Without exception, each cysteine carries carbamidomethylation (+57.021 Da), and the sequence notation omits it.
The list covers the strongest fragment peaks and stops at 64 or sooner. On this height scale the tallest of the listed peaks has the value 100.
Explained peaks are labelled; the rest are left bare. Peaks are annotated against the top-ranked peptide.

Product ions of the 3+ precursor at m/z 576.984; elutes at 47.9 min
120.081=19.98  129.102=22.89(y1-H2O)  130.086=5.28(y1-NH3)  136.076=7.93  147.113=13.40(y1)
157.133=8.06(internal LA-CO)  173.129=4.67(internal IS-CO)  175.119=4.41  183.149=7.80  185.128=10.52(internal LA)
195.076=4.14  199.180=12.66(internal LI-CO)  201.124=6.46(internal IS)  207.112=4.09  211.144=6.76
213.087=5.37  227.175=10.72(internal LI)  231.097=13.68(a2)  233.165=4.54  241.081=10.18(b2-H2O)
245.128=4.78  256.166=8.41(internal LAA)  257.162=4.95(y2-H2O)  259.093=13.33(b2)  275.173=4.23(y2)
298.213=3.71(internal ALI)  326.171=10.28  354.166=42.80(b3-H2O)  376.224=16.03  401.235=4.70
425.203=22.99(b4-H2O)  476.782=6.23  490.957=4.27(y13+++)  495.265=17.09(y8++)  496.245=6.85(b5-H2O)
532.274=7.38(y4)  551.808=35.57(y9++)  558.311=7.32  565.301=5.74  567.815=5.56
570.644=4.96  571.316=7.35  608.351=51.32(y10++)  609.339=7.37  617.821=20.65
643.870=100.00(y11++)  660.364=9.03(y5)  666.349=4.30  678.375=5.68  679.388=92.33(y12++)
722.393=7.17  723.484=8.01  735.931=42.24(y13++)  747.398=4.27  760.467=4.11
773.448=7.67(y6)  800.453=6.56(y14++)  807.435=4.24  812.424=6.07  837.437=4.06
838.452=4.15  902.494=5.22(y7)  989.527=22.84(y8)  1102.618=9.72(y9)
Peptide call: EELAALISELKQEQK, 99%
Elemental formula: C75H129N19O27; Theoretical neutral mass: 1727.9305 Da; Intensity explained: 74%; Backbone bonds with an ion: 13 of 14; Precursor neutral mass: 1727.930 Da

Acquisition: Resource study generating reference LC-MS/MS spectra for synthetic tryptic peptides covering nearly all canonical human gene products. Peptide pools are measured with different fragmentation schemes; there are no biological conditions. Sample details: run type: standard. Precursor fragmentation: HCD. The peptides are synthetic standards.